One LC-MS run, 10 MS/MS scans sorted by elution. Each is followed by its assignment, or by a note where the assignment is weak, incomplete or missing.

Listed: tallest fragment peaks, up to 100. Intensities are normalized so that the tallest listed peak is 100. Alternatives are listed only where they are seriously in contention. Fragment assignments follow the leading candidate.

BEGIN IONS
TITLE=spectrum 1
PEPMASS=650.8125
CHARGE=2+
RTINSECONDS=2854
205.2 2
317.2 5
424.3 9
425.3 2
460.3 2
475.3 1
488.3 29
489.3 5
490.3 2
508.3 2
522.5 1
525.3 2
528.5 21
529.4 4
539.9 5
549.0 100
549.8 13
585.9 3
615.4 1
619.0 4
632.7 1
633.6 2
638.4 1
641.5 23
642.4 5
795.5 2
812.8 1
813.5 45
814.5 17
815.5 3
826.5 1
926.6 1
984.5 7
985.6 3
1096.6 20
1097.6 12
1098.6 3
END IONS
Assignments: 317.2 (y3 +P(+15.99)GK), 475.3 (y5 +GT), 813.5 (y9), 1096.6 (y12 +P(+15.99)GL), 549.0 (y12^2+), 205.2 (b2 +GM(+15.99)), 488.3 (b5 +P(+15.99)GL), 826.5 (b9), 984.5 (b11 +GT), 795.5 (y9-H2O), 539.9 (y12-H2O^2+), 641.5 (precursor-H2O^2+), 489.3 (b5 13C), 814.5 (y9 13C), 985.6 (b11 13C)
Best candidate: GM(+15.99)P(+15.99)GLP(+15.99)GPAGTP(+15.99)GK
How sure: 0.60
Next best: GM(+15.99)P(+15.99)GLPGP(+15.99)AGTP(+15.99)GK (0.15)

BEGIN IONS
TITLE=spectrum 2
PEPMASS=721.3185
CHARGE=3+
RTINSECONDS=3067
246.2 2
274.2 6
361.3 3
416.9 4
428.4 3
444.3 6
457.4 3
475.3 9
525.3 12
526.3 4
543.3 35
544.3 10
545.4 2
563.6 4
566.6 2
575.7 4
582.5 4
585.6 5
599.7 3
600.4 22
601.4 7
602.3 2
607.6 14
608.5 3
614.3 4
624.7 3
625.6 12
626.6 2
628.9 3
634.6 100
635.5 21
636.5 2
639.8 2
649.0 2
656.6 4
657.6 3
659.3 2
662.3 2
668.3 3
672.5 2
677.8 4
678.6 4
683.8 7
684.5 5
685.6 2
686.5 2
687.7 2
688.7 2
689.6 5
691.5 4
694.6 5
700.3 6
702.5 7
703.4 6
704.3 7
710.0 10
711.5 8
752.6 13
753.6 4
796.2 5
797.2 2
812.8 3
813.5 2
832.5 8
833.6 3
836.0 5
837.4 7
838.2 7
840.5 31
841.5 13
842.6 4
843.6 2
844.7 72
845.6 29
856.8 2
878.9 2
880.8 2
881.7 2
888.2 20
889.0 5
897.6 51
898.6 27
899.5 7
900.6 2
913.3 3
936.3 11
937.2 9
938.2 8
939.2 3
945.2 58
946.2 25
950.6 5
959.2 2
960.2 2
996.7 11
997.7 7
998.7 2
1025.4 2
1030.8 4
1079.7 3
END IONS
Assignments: 832.5 (y7), 752.6 (y13^2+), 844.7 (y15^2+ +PS), 888.2 (y16^2+ +S), 945.2 (y17^2+ +N), 274.2 (b2 +LC(+57.02)), 475.3 (b4 +NS), 659.3 (b6 +PS), 833.6 (y7 13C)
Best candidate: LC(+57.02)NSPSPQM(+15.99)NGKPC(+57.02)EGE(+14.02)AR
How sure: 0.50
Next best: LC(+57.02)NSPSPQM(+15.99)NGKPC(+57.02)E(+14.02)GEAR (0.30)

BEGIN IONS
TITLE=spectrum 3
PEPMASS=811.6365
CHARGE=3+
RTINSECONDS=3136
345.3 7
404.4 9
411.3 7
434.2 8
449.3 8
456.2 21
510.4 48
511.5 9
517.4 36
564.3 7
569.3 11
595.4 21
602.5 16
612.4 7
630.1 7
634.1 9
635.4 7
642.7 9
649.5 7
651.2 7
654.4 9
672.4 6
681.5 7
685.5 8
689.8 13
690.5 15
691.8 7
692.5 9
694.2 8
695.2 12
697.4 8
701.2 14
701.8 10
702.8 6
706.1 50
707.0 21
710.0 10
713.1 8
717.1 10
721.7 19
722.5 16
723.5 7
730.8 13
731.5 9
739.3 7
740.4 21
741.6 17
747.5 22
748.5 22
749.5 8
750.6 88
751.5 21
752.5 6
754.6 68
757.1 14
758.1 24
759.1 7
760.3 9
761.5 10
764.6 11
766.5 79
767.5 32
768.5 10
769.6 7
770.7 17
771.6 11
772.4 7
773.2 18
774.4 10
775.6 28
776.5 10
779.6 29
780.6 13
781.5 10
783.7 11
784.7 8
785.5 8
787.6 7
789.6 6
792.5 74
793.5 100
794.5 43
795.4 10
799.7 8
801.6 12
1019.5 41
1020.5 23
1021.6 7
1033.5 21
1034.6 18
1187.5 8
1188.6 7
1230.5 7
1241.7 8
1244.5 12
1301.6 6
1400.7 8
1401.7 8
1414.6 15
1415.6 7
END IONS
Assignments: nothing assigned
Best candidate: not identified

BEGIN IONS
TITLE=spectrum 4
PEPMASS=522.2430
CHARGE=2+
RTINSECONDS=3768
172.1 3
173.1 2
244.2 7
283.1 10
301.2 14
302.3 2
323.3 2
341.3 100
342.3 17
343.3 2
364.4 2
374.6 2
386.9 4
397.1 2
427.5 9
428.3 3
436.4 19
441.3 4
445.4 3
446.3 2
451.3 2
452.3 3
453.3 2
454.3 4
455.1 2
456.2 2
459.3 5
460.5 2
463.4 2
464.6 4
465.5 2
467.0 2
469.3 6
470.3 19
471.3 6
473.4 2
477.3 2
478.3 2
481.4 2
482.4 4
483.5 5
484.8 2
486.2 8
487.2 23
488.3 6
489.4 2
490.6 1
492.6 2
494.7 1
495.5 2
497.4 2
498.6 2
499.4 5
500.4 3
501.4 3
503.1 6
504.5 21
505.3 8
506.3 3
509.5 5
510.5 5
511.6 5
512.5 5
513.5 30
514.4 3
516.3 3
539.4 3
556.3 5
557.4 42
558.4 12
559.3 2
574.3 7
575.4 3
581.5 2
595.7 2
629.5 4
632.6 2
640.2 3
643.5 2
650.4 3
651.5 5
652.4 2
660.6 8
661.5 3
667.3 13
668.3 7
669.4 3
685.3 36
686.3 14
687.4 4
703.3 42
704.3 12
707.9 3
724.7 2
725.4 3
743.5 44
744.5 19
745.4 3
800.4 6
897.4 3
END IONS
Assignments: 244.2 (y2 +PK), 341.3 (y3 +P), 470.3 (y4 +E), 557.4 (y5 +S), 743.5 (y6 +W), 436.4 (y7^2+ +Q), 301.2 (b3 +N(+0.98)GQ), 487.2 (b4 +W), 574.3 (b5 +S), 703.3 (b6 +E), 800.4 (b7 +P), 897.4 (b8 +P), 452.3 (y4-H2O), 539.4 (y5-H2O), 725.4 (y6-H2O), 427.5 (y7-H2O^2+), 283.1 (b3-H2O), 469.3 (b4-H2O), 556.3 (b5-H2O), 685.3 (b6-H2O), 513.5 (precursor-H2O^2+), 471.3 (y4 13C), 488.3 (b4 13C), 558.4 (y5 13C), 575.4 (b5 13C), 704.3 (b6 13C), 744.5 (y6 13C)
Best candidate: N(+0.98)GQWSEPPK
How sure: 0.99
Next best: none in contention
Explained intensity: 64%

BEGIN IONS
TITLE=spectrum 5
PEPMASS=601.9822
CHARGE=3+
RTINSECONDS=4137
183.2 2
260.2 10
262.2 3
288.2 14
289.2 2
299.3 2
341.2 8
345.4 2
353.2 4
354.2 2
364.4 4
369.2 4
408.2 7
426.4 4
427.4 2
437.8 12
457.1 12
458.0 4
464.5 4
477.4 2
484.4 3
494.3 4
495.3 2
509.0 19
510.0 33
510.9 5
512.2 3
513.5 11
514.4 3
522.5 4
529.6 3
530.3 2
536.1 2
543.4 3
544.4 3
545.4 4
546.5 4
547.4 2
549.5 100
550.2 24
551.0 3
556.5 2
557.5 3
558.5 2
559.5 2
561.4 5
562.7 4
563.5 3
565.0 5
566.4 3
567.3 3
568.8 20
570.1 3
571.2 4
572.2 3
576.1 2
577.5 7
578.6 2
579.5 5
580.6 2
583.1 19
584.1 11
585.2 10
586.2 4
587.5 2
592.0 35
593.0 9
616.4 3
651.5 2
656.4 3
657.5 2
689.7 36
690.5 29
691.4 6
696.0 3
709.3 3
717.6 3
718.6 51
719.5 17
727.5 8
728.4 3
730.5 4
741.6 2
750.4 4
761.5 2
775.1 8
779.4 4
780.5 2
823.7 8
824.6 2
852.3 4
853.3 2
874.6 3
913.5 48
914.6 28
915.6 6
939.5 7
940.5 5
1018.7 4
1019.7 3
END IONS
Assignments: 288.2 (y2 +LR), 727.5 (y7), 457.1 (y9^2+ +GK), 513.5 (y10^2+ +P(+15.99)), 689.7 (y14^2+), 718.6 (y15^2+ +G), 369.2 (b4), 779.4 (b9), 437.8 (b10-H2O^2+), 341.2 (a4), 728.4 (y7 13C), 780.5 (b9 13C)
Best candidate: TGPIGPQGAP(+15.99)GKP(+15.99)GPDGLR
How sure: 0.65
Next best: TGPIGPQGAP(+15.99)GKPGP(+15.99)DGLR (0.05)

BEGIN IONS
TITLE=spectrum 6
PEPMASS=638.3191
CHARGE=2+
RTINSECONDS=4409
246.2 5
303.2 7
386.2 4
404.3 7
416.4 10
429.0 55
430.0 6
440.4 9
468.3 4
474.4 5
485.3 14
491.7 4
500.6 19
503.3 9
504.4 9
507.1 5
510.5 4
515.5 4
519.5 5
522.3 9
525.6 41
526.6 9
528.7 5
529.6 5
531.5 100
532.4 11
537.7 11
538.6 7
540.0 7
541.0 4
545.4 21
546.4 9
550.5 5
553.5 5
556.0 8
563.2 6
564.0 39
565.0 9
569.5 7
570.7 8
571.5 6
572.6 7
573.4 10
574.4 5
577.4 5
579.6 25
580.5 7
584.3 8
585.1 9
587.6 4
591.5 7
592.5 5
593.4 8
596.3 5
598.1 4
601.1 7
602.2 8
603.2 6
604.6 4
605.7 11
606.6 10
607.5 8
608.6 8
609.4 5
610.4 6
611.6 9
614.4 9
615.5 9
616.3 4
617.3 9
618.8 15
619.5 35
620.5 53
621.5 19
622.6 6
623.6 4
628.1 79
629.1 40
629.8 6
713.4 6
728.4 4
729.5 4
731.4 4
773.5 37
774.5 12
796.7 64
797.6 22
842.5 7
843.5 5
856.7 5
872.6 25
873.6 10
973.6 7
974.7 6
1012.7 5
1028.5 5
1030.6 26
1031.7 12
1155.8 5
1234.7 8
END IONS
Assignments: 416.4 (y3 +IQR), 545.4 (y4 +E), 773.5 (y6 +EV), 872.6 (y7 +V), 1030.6 (y9 +GT), 246.2 (b2 +C(+71.04)A), 404.3 (b4 +GT), 503.3 (b5 +V), 731.4 (b7 +EV), 1012.7 (y9-H2O), 386.2 (b4-H2O), 485.3 (b5-H2O), 614.4 (b6-H2O), 713.4 (b7-H2O), 842.5 (b8-H2O), 546.4 (y4 13C), 774.5 (y6 13C), 843.5 (b8-H2O 13C), 873.6 (y7 13C), 1031.7 (y9 13C)
Best candidate: C(+71.04)AGTVEVEIQR
How sure: 0.60
Next best: none in contention

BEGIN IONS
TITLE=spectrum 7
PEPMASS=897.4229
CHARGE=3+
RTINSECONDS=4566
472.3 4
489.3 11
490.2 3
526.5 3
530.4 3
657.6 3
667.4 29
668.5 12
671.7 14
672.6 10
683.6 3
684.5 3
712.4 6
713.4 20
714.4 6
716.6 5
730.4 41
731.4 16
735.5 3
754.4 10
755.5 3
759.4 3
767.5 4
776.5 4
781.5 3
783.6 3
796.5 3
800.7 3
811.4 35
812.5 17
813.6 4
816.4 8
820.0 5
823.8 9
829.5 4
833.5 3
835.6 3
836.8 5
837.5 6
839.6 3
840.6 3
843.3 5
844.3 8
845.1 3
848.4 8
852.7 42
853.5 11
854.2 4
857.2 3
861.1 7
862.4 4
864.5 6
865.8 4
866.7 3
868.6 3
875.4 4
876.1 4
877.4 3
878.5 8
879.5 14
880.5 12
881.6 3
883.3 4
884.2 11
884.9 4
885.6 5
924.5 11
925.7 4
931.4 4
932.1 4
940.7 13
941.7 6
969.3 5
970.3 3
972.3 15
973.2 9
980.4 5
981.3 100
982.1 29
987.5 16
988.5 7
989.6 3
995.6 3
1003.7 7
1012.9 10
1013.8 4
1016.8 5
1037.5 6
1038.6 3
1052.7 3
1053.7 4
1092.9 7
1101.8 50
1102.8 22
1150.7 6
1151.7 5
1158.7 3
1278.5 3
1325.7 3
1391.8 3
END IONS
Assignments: 667.4 (y7), 754.4 (y8 +S), 811.4 (y9 +G), 924.5 (y10 +I), 995.6 (y11 +A), 1052.7 (y12 +G), 767.5 (y17^2+), 852.7 (y19^2+ +P(+15.99)G), 981.3 (y22^2+ +P(+15.99)GS), 1101.8 (y25^2+ +P(+15.99)GA), 1158.7 (y26^2+ +N), 489.3 (b5), 730.4 (b8 +P(+15.99)GA), 987.5 (b11 +P(+15.99)GS), 1325.7 (b15), 848.4 (b19^2+), 884.2 (b20^2+ +A), 940.7 (b21^2+ +I), 1012.9 (b23^2+ +GS), 972.3 (y22-H2O^2+), 472.3 (b5-NH3), 712.4 (b8-H2O), 713.4 (b8-NH3), 490.2 (b5 13C), 668.5 (y7 13C), 714.4 (b8-NH3 13C), 731.4 (b8 13C), 755.5 (y8 13C), 812.5 (y9 13C), 925.7 (y10 13C), 988.5 (b11 13C)
Best candidate: GFP(+15.99)GNP(+15.99)GAP(+15.99)GSP(+15.99)GPAGQQGAIGSP(+15.99)GPAGPR
How sure: 0.35
Next best: none in contention

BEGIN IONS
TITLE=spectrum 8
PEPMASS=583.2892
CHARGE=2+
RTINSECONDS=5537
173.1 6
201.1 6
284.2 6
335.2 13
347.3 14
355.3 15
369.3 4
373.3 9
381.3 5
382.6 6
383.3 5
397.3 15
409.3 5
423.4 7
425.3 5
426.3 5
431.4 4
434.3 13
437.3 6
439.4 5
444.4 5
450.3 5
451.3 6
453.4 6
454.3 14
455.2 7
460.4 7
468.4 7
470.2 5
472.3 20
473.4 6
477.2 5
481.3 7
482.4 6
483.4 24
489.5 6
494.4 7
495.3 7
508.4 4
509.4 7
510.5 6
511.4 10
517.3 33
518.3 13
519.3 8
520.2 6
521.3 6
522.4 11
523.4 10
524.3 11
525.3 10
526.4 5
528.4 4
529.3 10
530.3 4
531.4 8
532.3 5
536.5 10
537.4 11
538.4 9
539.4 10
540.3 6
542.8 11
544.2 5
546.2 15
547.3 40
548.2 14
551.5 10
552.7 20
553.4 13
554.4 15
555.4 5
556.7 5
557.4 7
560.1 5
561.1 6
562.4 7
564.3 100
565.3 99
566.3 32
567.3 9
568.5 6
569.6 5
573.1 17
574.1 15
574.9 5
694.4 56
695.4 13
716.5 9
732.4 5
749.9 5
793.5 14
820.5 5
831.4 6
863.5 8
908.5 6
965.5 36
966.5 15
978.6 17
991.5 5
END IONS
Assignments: 335.2 (y2 +C(+57.02)R), 434.3 (y3 +V), 694.4 (y5 +IM(+15.99)), 793.5 (y6 +V), 397.3 (y6^2+), 908.5 (y7 +N(+0.98)), 965.5 (y8 +G), 483.4 (y8^2+), 201.1 (b2 +SL), 373.3 (b4 +GN(+0.98)), 472.3 (b5 +V), 732.4 (b7 +IM(+15.99)), 831.4 (b8 +V), 991.5 (b9 +C(+57.02)), 564.3 (y4-NH3), 355.3 (b4-H2O), 454.3 (b5-H2O), 173.1 (a2), 444.4 (a5), 557.4 (a6), 473.4 (b5 13C), 695.4 (y5 13C), 966.5 (y8 13C)
Best candidate: SLGN(+0.98)VIM(+15.99)VC(+57.02)R
How sure: 0.98
Next best: none in contention
Explained intensity: 34% | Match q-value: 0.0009

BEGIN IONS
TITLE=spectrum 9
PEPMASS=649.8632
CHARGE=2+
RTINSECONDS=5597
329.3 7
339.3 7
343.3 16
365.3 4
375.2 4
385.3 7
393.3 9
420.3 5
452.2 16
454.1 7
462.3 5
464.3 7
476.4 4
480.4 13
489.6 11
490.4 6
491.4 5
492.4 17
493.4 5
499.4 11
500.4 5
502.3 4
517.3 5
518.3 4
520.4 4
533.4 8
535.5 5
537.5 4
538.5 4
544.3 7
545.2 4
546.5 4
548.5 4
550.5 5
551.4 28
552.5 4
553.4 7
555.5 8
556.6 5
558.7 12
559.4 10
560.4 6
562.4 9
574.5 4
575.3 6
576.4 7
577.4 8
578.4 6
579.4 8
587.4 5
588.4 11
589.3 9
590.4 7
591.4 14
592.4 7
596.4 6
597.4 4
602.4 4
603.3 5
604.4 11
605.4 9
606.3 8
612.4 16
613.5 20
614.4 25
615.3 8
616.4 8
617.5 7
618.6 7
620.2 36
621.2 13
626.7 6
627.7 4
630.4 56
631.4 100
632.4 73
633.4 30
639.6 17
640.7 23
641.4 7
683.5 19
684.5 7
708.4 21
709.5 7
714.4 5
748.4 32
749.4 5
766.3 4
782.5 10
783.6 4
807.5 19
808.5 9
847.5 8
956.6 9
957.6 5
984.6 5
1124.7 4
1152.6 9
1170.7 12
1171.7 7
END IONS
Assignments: 385.3 (y3 +PLR), 499.4 (y4 +N), 612.4 (y5 +L), 683.5 (y6 +A), 782.5 (y7 +V), 984.6 (y8 +W(+15.99)), 1170.7 (y10 +GE), 517.3 (b4), 1124.7 (b10), 1152.6 (y10-H2O), 640.7 (precursor-H2O^2+), 684.5 (y6 13C), 1171.7 (y10 13C)
Best candidate: KGEW(+15.99)VALNPLR
How sure: 0.40
Next best: none in contention

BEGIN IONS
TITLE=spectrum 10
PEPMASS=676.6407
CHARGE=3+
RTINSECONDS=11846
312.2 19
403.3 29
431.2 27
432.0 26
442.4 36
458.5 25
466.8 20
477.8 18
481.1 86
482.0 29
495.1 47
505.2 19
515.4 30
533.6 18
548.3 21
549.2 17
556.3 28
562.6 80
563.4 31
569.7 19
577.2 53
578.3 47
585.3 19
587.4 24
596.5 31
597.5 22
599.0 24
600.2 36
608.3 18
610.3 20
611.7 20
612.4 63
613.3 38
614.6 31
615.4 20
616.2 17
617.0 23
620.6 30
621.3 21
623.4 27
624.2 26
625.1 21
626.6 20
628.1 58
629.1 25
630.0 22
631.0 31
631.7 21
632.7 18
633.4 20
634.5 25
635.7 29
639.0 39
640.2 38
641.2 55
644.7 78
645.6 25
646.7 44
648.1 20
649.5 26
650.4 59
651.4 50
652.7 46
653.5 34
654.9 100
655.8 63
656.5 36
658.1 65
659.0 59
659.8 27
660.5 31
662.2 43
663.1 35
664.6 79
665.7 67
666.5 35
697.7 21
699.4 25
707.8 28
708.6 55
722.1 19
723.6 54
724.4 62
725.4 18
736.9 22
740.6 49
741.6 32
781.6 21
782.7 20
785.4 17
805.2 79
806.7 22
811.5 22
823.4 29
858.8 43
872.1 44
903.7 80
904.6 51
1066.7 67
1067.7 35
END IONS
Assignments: 612.4 (y6), 740.6 (y7 +Q), 903.7 (y8 +Y), 1066.7 (y9 +Y), 442.4 (b4), 904.6 (y8 13C), 1067.7 (y9 13C)
Best candidate: C(+57.02)H(+15.99)AGHLNGVYYQGGTYSK
How sure: 0.15
Next best: C(+57.02)HAGH(+15.99)LNGVYYQGGTYSK (0.15)

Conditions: Species sampled: Homo sapiens. 100 µg protein extract separated on 10% SDS-PAGE; each lane cut into 22 bands, in-gel trypsin digestion; label-free LC-MS/MS on LTQ or LTQ Orbitrap Velos. Proteins were digested with trypsin. The fragmentation method was CID. Fragment m/z values are accurate only to about 0.5.